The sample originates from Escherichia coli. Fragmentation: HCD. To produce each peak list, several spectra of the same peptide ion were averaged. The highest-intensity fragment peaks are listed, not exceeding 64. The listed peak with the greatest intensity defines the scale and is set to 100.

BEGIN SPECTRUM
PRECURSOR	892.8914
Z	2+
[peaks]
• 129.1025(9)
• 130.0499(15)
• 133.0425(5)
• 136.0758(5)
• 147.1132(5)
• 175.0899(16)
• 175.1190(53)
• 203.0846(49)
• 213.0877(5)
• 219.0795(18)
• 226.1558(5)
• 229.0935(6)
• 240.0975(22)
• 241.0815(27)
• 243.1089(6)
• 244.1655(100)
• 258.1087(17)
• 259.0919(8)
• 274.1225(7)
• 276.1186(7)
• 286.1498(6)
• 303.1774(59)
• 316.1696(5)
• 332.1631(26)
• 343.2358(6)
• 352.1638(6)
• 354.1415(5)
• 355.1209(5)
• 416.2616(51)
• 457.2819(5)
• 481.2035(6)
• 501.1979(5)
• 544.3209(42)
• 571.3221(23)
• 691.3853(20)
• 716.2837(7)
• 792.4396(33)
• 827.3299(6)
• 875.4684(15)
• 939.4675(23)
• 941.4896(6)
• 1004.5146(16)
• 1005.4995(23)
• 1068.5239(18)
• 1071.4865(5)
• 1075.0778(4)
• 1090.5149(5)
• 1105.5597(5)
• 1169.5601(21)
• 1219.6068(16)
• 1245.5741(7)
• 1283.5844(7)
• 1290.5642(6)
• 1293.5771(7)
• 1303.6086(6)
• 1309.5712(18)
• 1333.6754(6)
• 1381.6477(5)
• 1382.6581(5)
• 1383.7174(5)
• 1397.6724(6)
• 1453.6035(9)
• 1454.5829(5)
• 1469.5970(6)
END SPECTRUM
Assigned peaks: 175.1190 (y1 +R), 303.1774 (y2 +Q), 416.2616 (y3 +I), 544.3209 (y4 +Q), 691.3853 (y5 +F), 792.4396 (y6 +T), 939.4675 (y7 +M[Oxidation]), 1068.5239 (y8 +E), 1169.5601 (y9 +T), 130.0499 (b1 +[Acetyl]-S), 259.0919 (b2 +E), 286.1498 (y2-NH3), 875.4684 (y7-CH4SO), 1004.5146 (y8-CH4SO), 1105.5597 (y9-CH4SO), 1219.6068 (y10-CH4SO), 241.0815 (b2-H2O), 240.0975 (int. EQ-H2O), 258.1087 (int. EQ)
Leading candidate: [Acetyl]-SEQN[Deamidated]NTEM[Oxidation]TFQIQR, tentative; alternatively [Acetyl]-SEQNN[Deamidated]TEM[Oxidation]TFQIQR, tentative
The fragments leave the site open.
Protein: Protein-export protein SecB (secB, P0AG86)
Residues: 2-15
Protein's organism: Escherichia coli